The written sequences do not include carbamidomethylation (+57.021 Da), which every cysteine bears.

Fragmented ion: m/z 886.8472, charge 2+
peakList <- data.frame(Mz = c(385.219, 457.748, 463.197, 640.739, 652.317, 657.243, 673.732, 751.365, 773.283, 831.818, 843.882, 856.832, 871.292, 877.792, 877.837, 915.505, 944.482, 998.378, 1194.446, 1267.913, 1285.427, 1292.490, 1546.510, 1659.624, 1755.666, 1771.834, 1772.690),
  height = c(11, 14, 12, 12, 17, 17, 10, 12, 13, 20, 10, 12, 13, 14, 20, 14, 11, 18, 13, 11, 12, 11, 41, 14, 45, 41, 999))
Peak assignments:
| m/z | ion |
|---|---|
| 1772.690 | prec |
| 1546.510 | y12 |
| 877.837 | prec-H2O++ |
| 1659.624 | y13 |
| 463.197 | y4-H2O |
| 1285.427 | y10 |
| 1292.490 | b10 |
Putative IDs:
  LLCTECYSNECSSK + a sodium ion in place of a proton (+21.982 Da) (site open) [40%]
Precursor neutral mass: 1771.680 Da

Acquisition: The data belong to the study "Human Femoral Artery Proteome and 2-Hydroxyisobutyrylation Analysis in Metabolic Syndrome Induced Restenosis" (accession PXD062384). Origin (species): Homo sapiens. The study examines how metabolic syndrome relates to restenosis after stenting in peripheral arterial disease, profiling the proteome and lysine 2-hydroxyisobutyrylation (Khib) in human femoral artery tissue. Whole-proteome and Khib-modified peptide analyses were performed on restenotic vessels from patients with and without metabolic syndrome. Digest: trypsin. Acquisition was done on timsTOF Pro. The peak lists were processed by MaxQuant, which moves fragments of known charge to their 1+ m/z.